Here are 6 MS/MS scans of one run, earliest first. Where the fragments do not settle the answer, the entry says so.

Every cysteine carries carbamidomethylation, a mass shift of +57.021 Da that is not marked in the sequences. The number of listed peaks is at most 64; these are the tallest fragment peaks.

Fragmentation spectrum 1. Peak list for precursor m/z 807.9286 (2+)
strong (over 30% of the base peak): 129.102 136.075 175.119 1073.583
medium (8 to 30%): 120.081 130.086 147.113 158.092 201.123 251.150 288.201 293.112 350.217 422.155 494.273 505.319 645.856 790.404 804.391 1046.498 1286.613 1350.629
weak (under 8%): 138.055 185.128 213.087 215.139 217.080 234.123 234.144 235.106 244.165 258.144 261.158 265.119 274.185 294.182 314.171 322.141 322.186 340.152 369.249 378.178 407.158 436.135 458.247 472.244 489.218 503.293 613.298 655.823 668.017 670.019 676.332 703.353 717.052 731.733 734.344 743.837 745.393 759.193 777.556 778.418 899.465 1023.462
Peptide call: no peptide assigned

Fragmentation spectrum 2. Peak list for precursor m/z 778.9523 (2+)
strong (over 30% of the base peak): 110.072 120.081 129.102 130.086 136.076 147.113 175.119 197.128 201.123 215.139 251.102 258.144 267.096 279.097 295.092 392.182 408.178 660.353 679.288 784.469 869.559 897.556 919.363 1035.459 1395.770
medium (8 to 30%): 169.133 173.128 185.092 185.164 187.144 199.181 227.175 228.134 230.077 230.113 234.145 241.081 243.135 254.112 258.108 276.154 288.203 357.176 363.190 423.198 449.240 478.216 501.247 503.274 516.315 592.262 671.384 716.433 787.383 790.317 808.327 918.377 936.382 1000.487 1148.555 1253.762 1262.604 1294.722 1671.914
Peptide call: RVNSTLIIPSSIEK (strong, 90%)
Monoisotopic mass: 1555.8934 Da
Matched intensity: 23%
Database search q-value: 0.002
Organism: Schistosoma mansoni
Stretches of unproven order: R1-L6, P9-I12
Fragment assignments: 129.102 [y1-H2O], 130.086 [y1-NH3], 147.113 [y1], 258.144 [y2-H2O], 276.154 [y2], 660.353 [y6], 671.384 [b6], 784.469 [b7], 869.559 [a8], 897.556 [b8]

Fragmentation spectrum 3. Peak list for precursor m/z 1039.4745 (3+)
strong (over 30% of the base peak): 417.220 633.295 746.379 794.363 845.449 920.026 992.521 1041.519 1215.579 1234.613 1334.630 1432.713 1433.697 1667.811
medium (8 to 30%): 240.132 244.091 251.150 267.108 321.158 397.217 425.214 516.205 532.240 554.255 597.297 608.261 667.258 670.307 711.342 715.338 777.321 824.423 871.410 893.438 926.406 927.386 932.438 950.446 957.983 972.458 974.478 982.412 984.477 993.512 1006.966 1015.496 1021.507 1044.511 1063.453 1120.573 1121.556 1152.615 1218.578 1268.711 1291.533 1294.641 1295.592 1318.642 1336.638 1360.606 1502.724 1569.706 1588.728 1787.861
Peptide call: not identified

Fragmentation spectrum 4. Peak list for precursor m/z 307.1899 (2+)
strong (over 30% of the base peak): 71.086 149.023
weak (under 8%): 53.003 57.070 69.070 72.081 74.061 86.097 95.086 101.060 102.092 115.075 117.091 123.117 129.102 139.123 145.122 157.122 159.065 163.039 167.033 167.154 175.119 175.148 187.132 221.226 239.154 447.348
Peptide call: unassigned

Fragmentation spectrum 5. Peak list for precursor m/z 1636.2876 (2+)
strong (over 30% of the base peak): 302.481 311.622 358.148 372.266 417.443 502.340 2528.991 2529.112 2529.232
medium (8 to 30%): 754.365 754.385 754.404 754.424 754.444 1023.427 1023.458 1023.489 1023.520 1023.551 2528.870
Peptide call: unidentified

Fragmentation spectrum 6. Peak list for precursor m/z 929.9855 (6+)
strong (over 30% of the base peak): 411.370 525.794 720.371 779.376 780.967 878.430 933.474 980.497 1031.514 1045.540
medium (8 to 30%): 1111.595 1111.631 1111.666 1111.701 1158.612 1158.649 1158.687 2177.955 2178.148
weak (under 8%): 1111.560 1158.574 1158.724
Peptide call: no reliable match

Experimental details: Material from Schistosoma mansoni was analysed. Sample conditions: material: male posterior third (back end); time: adult, 45 days after mouse infection; sex: male. Digestion protease: trypsin.